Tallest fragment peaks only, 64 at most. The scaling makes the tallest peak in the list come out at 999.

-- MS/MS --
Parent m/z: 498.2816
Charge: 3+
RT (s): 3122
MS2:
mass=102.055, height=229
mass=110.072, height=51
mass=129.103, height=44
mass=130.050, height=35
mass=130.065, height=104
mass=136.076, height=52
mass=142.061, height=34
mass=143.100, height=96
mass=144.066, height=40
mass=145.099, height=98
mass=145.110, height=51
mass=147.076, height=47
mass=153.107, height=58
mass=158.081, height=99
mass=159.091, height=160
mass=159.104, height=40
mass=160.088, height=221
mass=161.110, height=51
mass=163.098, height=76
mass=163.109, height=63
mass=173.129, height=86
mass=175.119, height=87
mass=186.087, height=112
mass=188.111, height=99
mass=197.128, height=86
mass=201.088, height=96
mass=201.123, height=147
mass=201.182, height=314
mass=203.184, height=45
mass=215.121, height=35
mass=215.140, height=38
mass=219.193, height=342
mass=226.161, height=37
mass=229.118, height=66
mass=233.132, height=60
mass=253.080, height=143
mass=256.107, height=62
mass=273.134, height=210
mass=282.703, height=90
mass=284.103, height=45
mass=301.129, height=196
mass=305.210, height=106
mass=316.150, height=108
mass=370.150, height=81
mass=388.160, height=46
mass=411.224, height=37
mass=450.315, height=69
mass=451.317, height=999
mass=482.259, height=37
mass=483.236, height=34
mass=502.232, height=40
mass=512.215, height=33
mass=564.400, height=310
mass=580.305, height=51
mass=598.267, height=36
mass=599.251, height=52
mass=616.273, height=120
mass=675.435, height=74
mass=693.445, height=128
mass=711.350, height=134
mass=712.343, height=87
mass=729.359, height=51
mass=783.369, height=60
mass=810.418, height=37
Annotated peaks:
451.317 y(1) +K[+304.2054]
226.161 y(1)++
564.400 y(2) +L
282.703 y(2)++
693.445 y(3) +E
301.129 b(2) +NW
388.160 b(3) +S
616.273 b(5) +LD
729.359 b(6) +L
675.435 y(3)-H2O
284.103 b(2)-NH3
370.150 b(3)-H2O
483.236 b(4)-H2O
598.267 b(5)-H2O
599.251 b(5)-NH3
711.350 b(6)-H2O
783.369 b(7)-NH3
273.134 a(2)
173.129 internal SL-CO
201.088 internal AE
201.123 internal SL
229.118 internal LD
316.150 internal SLD
502.232 internal WSLD
102.055 imm E
159.091 imm W
305.210 tag ion
Putative IDs:
- NWSLDLAELK[+304.2054] (99%)
Mods: an iTRAQ 8-plex tag on K10 | Formula: C61[13C]7H109N16[15N]O20 | Observed mass: 1491.823 Da | Order not fixed by the main ion series: N1-W2, L4-D5

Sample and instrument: Sample from Penaeus vannamei. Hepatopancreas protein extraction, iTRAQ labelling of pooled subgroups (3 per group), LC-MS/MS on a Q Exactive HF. Experimental condition: material: hepatopancreas; treatment: white spot syndrome virus infection; time: 12 h post infection. Proteolysis: trypsin. These spectra were measured on Q Exactive HF.